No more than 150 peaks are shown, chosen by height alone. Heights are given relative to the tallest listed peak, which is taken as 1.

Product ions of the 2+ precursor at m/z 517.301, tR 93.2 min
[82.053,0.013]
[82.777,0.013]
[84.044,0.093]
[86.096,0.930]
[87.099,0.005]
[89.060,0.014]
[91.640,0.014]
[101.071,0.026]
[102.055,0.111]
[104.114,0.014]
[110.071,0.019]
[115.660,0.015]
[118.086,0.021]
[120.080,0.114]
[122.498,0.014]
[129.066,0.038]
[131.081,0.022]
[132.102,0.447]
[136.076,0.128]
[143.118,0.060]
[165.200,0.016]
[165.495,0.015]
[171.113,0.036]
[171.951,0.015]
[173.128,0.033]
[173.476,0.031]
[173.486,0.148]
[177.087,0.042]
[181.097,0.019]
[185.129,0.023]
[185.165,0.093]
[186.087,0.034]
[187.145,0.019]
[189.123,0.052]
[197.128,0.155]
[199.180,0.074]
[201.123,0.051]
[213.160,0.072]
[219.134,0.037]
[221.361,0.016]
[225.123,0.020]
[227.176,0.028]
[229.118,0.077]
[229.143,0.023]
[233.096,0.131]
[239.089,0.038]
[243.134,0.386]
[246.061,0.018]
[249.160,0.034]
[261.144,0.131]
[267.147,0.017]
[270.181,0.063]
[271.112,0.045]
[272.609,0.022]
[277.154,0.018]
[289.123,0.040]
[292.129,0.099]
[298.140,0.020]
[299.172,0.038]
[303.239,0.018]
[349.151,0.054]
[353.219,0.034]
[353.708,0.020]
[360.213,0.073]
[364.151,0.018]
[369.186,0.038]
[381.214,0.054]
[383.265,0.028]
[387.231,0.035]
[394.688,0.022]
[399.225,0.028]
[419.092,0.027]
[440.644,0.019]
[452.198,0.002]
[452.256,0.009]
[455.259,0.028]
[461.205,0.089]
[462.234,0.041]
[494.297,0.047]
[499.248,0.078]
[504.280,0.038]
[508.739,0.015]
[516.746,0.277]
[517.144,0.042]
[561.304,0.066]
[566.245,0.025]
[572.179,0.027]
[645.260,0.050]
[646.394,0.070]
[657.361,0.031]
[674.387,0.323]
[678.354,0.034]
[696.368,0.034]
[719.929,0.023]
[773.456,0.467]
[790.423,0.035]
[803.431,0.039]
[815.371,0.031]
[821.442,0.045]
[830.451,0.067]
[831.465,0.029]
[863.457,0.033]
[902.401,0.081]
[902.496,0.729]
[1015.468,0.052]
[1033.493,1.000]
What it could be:
1) VLYQGLVEI	99%
PTMs: none | Formula: C49H80N10O14 | Calculated monoisotopic mass: 1032.5855 Da | Matched intensity: 56% | Cleavages seen: 6 of 8 | Organism: Homo sapiens | Order taken from the database: V1-L2, Y3-Q4
Peak annotations:
y1	132.102
y2	261.144
y3	360.213
y7	821.442
b2	213.160
b4	504.280
b5	561.304
b6	674.387
b7	773.456
b8	902.496
y2-18	243.134
y7-18	803.431
b6-17	657.361
a2	185.165
a6	646.394
int GL-28	143.118
int GL	171.113
int QG	186.087
int VE-28	201.123
int VE	229.118
int LY-28	249.160
int GLV	270.181
int LY	277.154
int YQ	292.129
int QGL	299.172
int YQG	349.151
int GLVE	399.225
int LYQG	462.234
imm(E-18)	84.044
imm(L/I)	86.096
imm(Q)	101.071
imm(E)	102.055
imm(Y)	136.076
imm(L/I) iso1	87.099

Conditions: Taxon: Homo sapiens. The sample: run type: fraction series; strain: SK-N-MC expressing HLA-A*02:01; material: cells; health: Ewing sarcoma; treatment: untreated; extract: HLA class I peptides (bb7.2 immunoprecipitation); fraction: 9. Digestion: none; peptides measured without protease treatment. Instrument for these spectra: Orbitrap Fusion.